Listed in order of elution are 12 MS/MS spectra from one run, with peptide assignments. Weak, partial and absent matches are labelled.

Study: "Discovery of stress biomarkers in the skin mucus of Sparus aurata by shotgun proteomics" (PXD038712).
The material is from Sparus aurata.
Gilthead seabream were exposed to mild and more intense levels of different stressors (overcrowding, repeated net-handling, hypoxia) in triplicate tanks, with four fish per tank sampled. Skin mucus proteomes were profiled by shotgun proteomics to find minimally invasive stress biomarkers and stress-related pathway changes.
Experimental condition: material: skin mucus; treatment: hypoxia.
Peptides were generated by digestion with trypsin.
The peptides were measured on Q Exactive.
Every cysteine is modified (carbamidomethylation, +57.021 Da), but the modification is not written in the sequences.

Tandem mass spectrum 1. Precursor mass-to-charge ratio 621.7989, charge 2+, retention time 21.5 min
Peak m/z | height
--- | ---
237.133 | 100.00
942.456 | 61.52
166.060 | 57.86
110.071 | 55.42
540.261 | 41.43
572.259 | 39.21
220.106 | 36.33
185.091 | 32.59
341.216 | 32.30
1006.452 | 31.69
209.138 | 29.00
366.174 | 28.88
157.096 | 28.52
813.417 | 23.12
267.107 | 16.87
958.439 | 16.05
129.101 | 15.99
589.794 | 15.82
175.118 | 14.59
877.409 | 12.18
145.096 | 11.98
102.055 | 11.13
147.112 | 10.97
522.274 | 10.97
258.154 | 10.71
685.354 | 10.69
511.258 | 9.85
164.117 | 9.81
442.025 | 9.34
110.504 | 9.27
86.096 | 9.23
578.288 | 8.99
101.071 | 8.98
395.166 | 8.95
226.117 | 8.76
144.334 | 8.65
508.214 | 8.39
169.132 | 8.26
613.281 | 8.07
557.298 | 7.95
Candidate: VHEQQLGEM[Oxidation]R
Est. probability: 99%
Molecular formula: C50H83N17O18S
Calculated mass: 1241.5823 Da
Matched intensity: 61%
Protein: Myosin-9 (MYH9, A0A671YF00)
Taxon: Sparus aurata
Neutral mass: 1241.583 Da
Assigned peaks: imm L/I (86.096), imm Q (101.071), imm E (102.055), imm H (110.071), y1 (175.118), a2 (209.138), b2 (237.133), y2-CH4SO (258.154), b3 (366.174), int HEQ (395.166), y4 (508.214), y9-CH4SO++ (540.261), y5-CH4SO (557.298), y9++ (572.259), prec-CH4SO++ (589.794), prec-NH3++ (613.281), y6-CH4SO (685.354), y7-CH4SO (813.417), y7 (877.409), y8-CH4SO (942.456), y8 (1006.452)

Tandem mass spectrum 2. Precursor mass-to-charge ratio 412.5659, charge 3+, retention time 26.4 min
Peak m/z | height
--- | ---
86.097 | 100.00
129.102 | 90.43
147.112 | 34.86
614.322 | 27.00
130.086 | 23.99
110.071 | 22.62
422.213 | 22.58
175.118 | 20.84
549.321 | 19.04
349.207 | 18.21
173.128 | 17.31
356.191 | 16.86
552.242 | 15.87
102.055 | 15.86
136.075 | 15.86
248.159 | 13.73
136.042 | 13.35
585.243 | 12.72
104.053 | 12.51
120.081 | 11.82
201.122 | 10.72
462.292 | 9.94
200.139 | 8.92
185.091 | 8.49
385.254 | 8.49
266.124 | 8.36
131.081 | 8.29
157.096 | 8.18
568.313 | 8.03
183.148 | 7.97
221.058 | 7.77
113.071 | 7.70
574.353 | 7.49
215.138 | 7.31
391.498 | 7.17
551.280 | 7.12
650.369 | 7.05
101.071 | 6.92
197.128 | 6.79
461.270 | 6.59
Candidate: AKLDGTTSLTTK
Est. probability: 99%
Molecular formula: C52H94N14O20
Calculated mass: 1234.6769 Da
Matched intensity: 48%
Protein: Vitellogenin domain-containing protein (apobb.1, A0A671W882)
Taxon: Sparus aurata
Neutral mass: 1234.676 Da
Assigned peaks: imm L/I (86.097), y1-H2O (129.102), y1-NH3 (130.086), y1 (147.112), b2 (200.139), y2 (248.159), y3 (349.207), y4 (462.292), y5 (549.321), y6 (650.369)

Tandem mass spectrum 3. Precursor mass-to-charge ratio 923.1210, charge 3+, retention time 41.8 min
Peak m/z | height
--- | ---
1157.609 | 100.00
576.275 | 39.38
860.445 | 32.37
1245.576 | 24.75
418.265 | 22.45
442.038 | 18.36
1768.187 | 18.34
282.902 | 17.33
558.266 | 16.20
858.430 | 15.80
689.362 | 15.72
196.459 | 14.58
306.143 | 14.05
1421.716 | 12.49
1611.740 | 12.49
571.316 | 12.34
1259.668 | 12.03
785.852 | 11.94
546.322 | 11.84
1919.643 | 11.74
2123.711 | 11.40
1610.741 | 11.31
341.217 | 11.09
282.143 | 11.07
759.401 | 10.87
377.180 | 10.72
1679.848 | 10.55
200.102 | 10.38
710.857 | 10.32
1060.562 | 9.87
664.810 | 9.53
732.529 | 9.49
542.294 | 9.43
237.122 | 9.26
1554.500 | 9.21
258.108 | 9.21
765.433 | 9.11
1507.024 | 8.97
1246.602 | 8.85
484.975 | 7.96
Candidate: ASSATRPSSAGSGQTYTPTVTSTPTPTR
Est. probability: 90%
Molecular formula: C114H187N35O45
Calculated mass: 2766.3420 Da
Matched intensity: 39%
Protein: Ensconsin (map7b, A0A671WA85)
Taxon: Sparus aurata
Neutral mass: 2766.341 Da
Assigned peaks: y5 (571.316), b15-H2O++ (664.810), y7 (759.401), y8 (860.445), y10 (1060.562), y11 (1157.609), b14 (1245.576), b26++ (1246.602), y13 (1421.716), b17 (1610.741), b17 isotope (1611.740)

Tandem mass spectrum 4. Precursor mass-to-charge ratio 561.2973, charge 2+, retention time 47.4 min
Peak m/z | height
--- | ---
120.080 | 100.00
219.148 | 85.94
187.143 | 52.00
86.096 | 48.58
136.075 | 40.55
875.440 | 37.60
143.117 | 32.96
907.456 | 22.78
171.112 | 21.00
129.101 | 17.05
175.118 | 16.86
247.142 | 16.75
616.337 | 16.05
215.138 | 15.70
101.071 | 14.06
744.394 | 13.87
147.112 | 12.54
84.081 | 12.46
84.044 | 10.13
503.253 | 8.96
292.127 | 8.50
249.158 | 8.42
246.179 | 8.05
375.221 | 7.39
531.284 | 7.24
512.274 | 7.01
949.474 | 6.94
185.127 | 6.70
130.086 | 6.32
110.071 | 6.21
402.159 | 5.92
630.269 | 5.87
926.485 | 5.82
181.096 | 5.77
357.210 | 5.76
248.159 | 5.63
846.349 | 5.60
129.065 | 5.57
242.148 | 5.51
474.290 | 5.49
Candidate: FVSAQDVEVK
Est. probability: 99%
Molecular formula: C50H80N12O17
Calculated mass: 1120.5764 Da
Matched intensity: 48%
Protein: Poly (ADP-ribose) polymerase family, member 12a (PARP12, A0A671YKI1)
Taxon: Sparus aurata
Neutral mass: 1120.580 Da
Assigned peaks: imm E-H2O (84.044), imm K-NH3 (84.081), imm Q (101.071), imm F (120.080), y1-H2O (129.101), y1-NH3 (130.086), y1 (147.112), a2 (219.148), y2 (246.179), b2 (247.142), y3-H2O (357.210), y3 (375.221), int SAQD (402.159), y4 (474.290), y8 (875.440)

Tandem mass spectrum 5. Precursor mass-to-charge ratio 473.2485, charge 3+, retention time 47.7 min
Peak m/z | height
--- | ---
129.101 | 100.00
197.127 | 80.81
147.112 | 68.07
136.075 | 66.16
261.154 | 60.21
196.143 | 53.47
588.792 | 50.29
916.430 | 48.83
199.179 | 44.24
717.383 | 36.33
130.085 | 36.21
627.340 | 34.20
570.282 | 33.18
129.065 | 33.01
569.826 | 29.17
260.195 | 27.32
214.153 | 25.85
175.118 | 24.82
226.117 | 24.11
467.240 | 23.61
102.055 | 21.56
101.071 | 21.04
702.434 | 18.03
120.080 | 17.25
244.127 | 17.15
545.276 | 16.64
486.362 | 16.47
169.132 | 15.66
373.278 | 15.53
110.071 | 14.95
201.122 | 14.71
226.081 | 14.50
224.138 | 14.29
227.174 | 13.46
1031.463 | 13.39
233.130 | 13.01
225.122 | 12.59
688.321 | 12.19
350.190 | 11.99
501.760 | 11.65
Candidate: QISSLRDELDNK
Est. probability: 90%
Molecular formula: C58H100N18O23
Calculated mass: 1416.7209 Da
Matched intensity: 42%
Protein: Kinesin heavy chain (KIF5B, A0A671YIP5)
Taxon: Sparus aurata
Neutral mass: 1416.724 Da
Assigned peaks: a1 (101.071), imm E (102.055), y1-H2O (129.101), y1-NH3 (130.085), y1 (147.112), a2 (214.153), b2-H2O (224.138), b2-NH3 (225.122), y2-NH3 (244.127), y2 (261.154), prec-H2O+++ (467.240), y8++ (501.760), y9++ (545.276), b10-H2O++ (570.282), y10++ (588.792)

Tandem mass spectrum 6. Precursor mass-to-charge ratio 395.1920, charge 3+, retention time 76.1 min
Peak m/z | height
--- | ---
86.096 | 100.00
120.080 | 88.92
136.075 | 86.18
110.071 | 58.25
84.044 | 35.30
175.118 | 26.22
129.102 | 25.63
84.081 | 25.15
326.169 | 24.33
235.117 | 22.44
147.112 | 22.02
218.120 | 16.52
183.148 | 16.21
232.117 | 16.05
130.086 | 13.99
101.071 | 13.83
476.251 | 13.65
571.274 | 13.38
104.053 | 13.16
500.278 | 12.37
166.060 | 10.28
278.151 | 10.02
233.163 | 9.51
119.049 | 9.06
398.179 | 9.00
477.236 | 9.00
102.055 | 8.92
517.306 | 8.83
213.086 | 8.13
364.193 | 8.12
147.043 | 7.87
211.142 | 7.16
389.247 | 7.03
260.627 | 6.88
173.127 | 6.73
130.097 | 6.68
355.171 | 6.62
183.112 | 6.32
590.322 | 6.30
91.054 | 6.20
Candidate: YPHYFPTMK
Est. probability: 99%
Molecular formula: C58H78N12O13S
Calculated mass: 1182.5532 Da
Matched intensity: 46%
Protein: Thimet oligopeptidase (THOP1, A0A671VJU2)
Taxon: Sparus aurata
Neutral mass: 1182.554 Da
Assigned peaks: imm K-NH3 (84.081), imm M (104.053), imm H (110.071), imm F (120.080), y1-H2O (129.102), y1-NH3 (130.086), imm Y (136.075), y1 (147.112), y2 (278.151), b3 (398.179), y4 (476.251)

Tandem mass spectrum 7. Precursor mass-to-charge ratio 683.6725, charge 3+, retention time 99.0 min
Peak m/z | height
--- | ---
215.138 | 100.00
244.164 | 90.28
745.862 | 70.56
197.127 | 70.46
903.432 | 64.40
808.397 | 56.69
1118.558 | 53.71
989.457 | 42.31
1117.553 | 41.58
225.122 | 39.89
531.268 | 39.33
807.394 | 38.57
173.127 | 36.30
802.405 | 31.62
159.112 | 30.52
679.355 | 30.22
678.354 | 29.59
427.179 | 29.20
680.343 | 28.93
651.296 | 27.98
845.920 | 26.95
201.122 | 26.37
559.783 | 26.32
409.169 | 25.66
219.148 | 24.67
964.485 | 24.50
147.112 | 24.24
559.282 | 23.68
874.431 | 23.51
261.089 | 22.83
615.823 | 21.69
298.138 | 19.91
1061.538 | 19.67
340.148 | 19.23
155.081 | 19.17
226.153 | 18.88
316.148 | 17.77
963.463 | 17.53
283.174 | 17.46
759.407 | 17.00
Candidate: ELDSLMEIKDDLDRNNK via the M+1 peak
Est. probability: 90%
Molecular formula: C84H142N24O33S
Calculated mass: 2046.9892 Da
Matched intensity: 58%
Neutral mass: 2047.996 Da (M+1 peak)
Assigned peaks: y1 (147.112), int SL-CO (173.127), int SL (201.122), a2 (215.138), b2-H2O (225.122), int ME (261.089), int LDS-H2O (298.138), int LDS (316.148), b3-H2O (340.148), b4-H2O (427.179), y9++ (559.282), y9++ isotope (559.783), y10++ (615.823), y11++ (680.343), y12++ (745.862), y6 (759.407), y13++ (802.405), y14++ (845.920), y7 (874.431), y15++ (903.432), y8 (989.457), y9 (1117.553), y9 isotope (1118.558)

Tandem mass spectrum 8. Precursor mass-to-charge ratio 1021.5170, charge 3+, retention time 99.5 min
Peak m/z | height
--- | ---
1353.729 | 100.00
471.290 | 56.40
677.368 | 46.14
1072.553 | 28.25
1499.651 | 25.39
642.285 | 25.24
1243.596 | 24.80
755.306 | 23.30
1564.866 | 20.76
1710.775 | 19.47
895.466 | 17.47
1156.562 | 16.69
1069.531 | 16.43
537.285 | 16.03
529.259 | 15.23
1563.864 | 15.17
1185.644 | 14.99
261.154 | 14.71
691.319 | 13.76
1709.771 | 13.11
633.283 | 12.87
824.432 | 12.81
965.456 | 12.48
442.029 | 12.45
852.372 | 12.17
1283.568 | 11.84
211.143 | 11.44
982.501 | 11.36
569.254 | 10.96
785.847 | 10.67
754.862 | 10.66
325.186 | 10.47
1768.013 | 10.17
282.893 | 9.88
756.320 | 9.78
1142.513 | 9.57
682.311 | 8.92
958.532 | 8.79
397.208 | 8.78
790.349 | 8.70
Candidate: DTPSESKPPASTDGEPIPAIDTNSLAPINK
Est. probability: 60%
Neutral mass: 3061.529 Da
Assigned peaks: int PI (211.143), y2 (261.154), int PIN (325.186), int GEPI (397.208), y4 (471.290), int PSESK (529.259), int PPASTD (569.254), y13++ (677.368), y10 (1072.553), y11 (1185.644), y13 (1353.729), b15 (1499.651), y15 (1563.864), y15 isotope (1564.866), b17 (1709.771), b17 isotope (1710.775)

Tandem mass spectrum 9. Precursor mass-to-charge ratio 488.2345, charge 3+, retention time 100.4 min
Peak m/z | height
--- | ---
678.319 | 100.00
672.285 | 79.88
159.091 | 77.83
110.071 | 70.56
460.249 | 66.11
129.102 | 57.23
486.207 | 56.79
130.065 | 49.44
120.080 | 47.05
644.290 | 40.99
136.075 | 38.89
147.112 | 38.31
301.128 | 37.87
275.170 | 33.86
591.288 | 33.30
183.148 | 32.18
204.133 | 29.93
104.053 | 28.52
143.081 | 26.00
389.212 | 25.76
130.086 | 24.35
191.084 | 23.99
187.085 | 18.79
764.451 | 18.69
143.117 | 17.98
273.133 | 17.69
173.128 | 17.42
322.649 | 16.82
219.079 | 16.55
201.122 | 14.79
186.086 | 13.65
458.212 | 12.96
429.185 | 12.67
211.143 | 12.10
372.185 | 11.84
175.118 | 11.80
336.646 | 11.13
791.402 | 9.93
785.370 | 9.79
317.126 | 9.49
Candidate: HYGAGWLSMANAGK
Est. probability: 99%
Molecular formula: C65H95N19O18S
Calculated mass: 1461.6823 Da
Matched intensity: 80%
Protein: Peptidyl-prolyl cis-trans isomerase (PPIB, A0A671WUB1)
Taxon: Sparus aurata
Neutral mass: 1461.682 Da
Assigned peaks: imm M (104.053), imm H (110.071), y1-H2O (129.102), y1-NH3 (130.086), imm Y (136.075), y1 (147.112), imm W (159.091), int LS-CO (173.128), int AN (186.086), int SM-CO (191.084), int LS (201.122), y2 (204.133), int SM (219.079), a2 (273.133), y3 (275.170), b2 (301.128), int MAN (317.126), b6++ (336.646), y4-NH3 (372.185), y4 (389.212), b4 (429.185), a5 (458.212), y5 (460.249), b5 (486.207), y6 (591.288), a6 (644.290), b6 (672.285), y7 (678.319), b7 (785.370), y8 (791.402)

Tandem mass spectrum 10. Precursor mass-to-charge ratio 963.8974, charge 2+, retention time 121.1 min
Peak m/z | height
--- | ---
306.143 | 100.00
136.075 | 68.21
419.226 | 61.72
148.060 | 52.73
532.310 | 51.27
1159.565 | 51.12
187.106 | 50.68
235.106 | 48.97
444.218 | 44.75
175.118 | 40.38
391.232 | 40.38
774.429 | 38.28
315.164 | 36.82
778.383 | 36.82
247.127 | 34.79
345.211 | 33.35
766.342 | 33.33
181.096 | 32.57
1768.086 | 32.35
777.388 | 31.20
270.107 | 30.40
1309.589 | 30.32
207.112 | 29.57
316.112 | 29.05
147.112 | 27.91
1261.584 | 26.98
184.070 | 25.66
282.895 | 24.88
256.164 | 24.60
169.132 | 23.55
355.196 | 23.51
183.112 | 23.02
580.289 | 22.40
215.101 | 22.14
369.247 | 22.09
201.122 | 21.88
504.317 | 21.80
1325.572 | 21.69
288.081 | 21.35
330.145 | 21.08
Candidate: YAALLMDGDQGDDAEDVE
Est. probability: 90%
Molecular formula: C79H119N19O35S
Calculated mass: 1925.7837 Da
Matched intensity: 43%
Protein: Eukaryotic translation initiation factor 4B (EIF4B, A0A671XHA2)
Taxon: Sparus aurata
Neutral mass: 1925.780 Da
Assigned peaks: imm Y (136.075), y1 (148.060), a2 (207.112), b2 (235.106), y2 (247.127), int AAL (256.164), int DGD (288.081), b3 (306.143), int DAE (316.112), int AALL (369.247), a4 (391.232), b4 (419.226), a5 (504.317), b5 (532.310)

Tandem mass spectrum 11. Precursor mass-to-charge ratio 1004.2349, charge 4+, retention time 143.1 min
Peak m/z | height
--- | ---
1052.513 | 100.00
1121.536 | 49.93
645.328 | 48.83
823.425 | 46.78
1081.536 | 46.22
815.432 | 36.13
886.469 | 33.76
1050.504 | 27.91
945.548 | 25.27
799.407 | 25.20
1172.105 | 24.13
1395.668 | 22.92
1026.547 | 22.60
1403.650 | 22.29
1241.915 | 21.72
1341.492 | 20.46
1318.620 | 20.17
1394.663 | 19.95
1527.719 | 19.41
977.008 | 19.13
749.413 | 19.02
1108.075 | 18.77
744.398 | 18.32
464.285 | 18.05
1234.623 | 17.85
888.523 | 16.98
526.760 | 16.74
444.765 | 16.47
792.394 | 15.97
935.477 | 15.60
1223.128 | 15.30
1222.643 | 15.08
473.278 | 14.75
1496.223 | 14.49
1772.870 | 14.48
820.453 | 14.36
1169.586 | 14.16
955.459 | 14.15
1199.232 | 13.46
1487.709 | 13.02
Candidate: LCQQQDLHSDTDETGAYVIDRDPTYFGPILNYLR
Est. probability: 60%
Neutral mass: 4012.910 Da
Assigned peaks: y7++ (444.765), y8++ (473.278), y21+++ (815.432), y7 (888.523), y8 (945.548), y16++ (977.008), y17++ (1026.547), y18++ (1108.075), y20++ (1172.105), y21++ (1222.643), y26-NH3++ (1487.709), y26++ (1496.223)

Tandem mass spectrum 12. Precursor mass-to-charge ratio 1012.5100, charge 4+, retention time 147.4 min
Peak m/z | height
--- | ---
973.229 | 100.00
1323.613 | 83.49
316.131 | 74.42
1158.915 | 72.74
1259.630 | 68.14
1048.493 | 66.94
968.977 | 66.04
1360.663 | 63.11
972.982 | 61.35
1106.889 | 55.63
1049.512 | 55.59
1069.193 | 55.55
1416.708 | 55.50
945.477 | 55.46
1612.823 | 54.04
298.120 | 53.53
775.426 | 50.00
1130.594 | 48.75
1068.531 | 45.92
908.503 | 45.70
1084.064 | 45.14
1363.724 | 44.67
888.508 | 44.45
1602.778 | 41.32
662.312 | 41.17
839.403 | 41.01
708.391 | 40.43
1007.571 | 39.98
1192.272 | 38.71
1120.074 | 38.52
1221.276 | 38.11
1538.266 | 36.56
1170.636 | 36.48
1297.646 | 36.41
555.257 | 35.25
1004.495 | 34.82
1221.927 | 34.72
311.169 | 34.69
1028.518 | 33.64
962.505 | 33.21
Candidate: GTPMSVGTLEEIIDDNHAIVSTSVGSEHYVSILSFVDK
Est. probability: 60%
Neutral mass: 4046.011 Da
Assigned peaks: int PMS-H2O (298.120), int PMS (316.131), b6-H2O (555.257), y6 (708.391), y8 (908.503), y18-H2O++ (968.977), y36++++ (972.982), y36++++ isotope (973.229), y9 (1007.571), y29+++ (1068.531), y20++ (1084.064), y32+++ (1158.915), y10 (1170.636), y26++ (1416.708)